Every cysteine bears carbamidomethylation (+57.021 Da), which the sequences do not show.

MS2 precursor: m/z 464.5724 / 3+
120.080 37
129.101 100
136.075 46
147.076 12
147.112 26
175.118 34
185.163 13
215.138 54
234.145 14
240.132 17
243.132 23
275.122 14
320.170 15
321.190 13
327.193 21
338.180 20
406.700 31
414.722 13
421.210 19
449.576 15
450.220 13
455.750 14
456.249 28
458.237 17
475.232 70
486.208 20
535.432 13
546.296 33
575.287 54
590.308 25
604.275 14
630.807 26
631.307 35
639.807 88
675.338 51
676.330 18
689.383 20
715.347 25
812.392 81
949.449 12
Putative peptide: IESIHHEGAATAR
Probability correct: 0.99
Elemental formula: C58H94N20O20 | Calculated mass: 1390.6953 Da | Precursor mass error: +0.0 ppm | Intensity explained: 54% | Bonds covered: 7 of 12 | From protein: Piwi domain-containing protein (ppw-2, Q9N585) | Species: Caenorhabditis elegans | Residues the ladder does not order: S3-I4, G8-A12
Fragment matches:
175.118,y1
215.138,a2
243.132,b2
275.122,internal-HH
320.170,internal-SIH-18
338.180,internal-SIH
406.700,y8(2+)
475.232,y9(2+)
546.296,y6
575.287,y11(2+)
630.807,y12-18(2+)
631.307,y12-18(2+)+i
639.807,y12(2+)
675.338,y7
812.392,y8
949.449,y9

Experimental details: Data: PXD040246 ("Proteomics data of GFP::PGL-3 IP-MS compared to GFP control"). The sample is from Caenorhabditis elegans. Recorded for this sample: material: embryos; treatment: heat stress (26 °C); extract: GFP-Trap immunoprecipitation. Protease used: trypsin. Recorded with HCD fragmentation (instrument: Orbitrap Exploris 480).